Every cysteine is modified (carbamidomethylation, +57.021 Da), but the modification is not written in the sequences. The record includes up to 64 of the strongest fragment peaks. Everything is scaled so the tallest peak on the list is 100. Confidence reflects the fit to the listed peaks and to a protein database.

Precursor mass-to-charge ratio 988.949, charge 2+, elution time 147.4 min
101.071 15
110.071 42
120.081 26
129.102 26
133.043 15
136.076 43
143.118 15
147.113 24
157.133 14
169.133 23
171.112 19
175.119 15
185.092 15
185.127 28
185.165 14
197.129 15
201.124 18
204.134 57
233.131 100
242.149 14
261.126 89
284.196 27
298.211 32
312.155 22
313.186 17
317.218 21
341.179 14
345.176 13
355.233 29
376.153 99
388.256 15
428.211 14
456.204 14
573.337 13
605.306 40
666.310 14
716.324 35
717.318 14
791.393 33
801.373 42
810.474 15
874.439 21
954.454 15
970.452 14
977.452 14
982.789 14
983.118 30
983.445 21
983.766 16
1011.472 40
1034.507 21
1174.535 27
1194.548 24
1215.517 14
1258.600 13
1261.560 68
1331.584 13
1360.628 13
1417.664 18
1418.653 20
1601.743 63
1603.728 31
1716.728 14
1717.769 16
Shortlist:
#1 M[+15.9949]IDPSGVSYGYWGCAIGK 0.99
Elemental formula: C88H129N21O27S2
Calculated monoisotopic mass: 1975.8808 Da
Intensity explained: 62%
Bond coverage: 14 of 17
Residues whose order the peaks leave open: M1-I2, P4-S5, G13-C14
Peak annotations: 129.102 [y1-H2O], 133.043 [immonium C(cam)], 136.076 [immonium Y], 143.118 [IG-CO internal], 147.113 [y1], 157.133 [AI-CO internal], 171.112 [IG internal], 185.092 [PS internal], 185.127 [AI internal], 197.129 [b2-CH4SO], 204.134 [y2], 233.131 [a2], 242.149 [AIG internal], 261.126 [b2], 312.155 [b3-CH4SO], 317.218 [y3], 341.179 [PSGV internal], 376.153 [b3], 388.256 [y4], 428.211 [PSGVS internal], 605.306 [y6], 716.324 [b7], 791.393 [y7], 801.373 [y15++], 954.454 [y8], 1011.472 [y9], 1174.535 [y10], 1261.560 [y11], 1360.628 [y12], 1417.664 [y13], 1601.743 [y15]

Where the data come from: Sample: Homo sapiens. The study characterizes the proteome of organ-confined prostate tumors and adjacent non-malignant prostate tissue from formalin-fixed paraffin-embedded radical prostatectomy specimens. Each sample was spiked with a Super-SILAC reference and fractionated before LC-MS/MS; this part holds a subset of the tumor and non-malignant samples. Sample conditions: material: prostate tissue (FFPE radical prostatectomy); extract: whole cell protein extract, SAX fractionated; method: Super-SILAC spike-in reference, Q Exactive. Fragmentation type: HCD.